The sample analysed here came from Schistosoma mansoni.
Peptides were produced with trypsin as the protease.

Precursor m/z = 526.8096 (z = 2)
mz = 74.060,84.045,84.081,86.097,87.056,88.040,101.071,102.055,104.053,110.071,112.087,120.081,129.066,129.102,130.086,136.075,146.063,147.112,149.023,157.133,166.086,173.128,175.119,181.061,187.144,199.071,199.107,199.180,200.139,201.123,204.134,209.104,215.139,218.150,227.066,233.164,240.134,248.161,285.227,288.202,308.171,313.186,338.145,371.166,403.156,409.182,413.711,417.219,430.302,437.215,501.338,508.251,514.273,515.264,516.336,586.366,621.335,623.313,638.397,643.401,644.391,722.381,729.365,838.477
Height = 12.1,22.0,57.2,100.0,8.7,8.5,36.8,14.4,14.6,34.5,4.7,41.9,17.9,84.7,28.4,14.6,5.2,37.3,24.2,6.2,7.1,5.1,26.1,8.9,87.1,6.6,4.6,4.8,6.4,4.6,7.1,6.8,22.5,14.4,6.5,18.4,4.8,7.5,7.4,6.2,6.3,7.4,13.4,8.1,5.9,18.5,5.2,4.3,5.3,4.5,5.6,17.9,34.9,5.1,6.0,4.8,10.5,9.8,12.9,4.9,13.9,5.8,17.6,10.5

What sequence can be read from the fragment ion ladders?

Precursor (2+) at m/z 526.8096: neutral mass 1051.605 Da.

y-ion series, C-terminus onward, starting at 19.018 (water plus a proton):
y1 147.112: +128.094 = K
y2 218.150: +71.038 = A
y4 430.302: +212.152 = a gap (could be L/I + V, in either order)
y5 501.338: +71.036 = A
y6 638.397: +137.059 = H
y8 838.477: +200.080 = a gap (could be A + E, in either order)
End of the y ladder to MH+: 214.13 = a gap (could be L/I + T, in either order)

b ladder, read from the N-terminal end, beginning with a proton (1.007):
b2 215.139: +214.132 = a gap (could be L/I + T, in either order)
b(n) 623.313: +408.174 = residues not identified by this step
b(n) 722.381: +99.068 = V
End of the b ladder to MH+ - H2O: 312.22 = a gap consistent with R + R

Given the precursor mass, the b ion at 722.381 and the y ion at 218.150 break bonds that are 113.09 apart: L/I

These singly charged ions give only part of the sequence: {214.132}{200.080}HAVLAK. Any L could be I.

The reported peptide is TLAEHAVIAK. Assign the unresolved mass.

214.132: TL, 214.132 by calculation
200.080: AE, 200.080 by calculation
The whole peptide comes to 1051.603 Da, against 1051.605 measured.

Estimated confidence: 99%
Marked peaks:
  86.097 imm(L/I)
  187.144 a2+
  129.102 y1-H2O+
  84.081 imm(K-NH3)
  147.112 y1+
  110.071 imm(H)
  130.086 y1-NH3+
  215.139 b2+
  84.045 imm(E-H2O)
  409.182 AEHA internal
  102.055 imm(E)
  218.150 y2+
  338.145 AEH internal
  638.397 y6+
  74.060 a1+
  838.477 y8+
  623.313 b6+
  200.139 y2-H2O+
  308.171 HAV internal
  722.381 b7+
  501.338 y5+
  430.302 y4+
  201.123 y2-NH3+
  437.215 EHAV internal